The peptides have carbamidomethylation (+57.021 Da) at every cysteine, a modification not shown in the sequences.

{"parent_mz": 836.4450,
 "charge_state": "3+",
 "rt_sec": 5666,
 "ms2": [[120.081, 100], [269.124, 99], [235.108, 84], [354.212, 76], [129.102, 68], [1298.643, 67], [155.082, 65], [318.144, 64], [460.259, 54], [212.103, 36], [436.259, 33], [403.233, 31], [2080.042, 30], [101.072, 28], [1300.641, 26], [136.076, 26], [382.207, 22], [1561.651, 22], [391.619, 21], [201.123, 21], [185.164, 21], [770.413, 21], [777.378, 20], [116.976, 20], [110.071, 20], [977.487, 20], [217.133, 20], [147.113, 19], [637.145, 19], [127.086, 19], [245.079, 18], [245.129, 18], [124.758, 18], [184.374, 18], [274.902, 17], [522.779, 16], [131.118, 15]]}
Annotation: imm Q at 101.072, imm F at 120.081, a(2) at 127.086, y(1)-H2O at 129.102, imm Y at 136.076, y(1) at 147.113, b(2) at 155.082, b(3) at 269.124, int. GPY at 318.144, a(4) at 354.212, b(4) at 382.207, y(13)^2+ at 770.413
Best candidate: GPNIVGPYGILQPFADAMKLFMK
Reliability: very likely
Formula: C118H183N27O29S2
Mass error: +0.6 ppm
Bonds covered: 5 of 22
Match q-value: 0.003

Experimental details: The analysed material came from Mus musculus. Sample details: strain: C57BL/6J; material: hippocampus; time: 7 days after status epilepticus induction. Proteins were digested with trypsin. Data were collected on Q Exactive.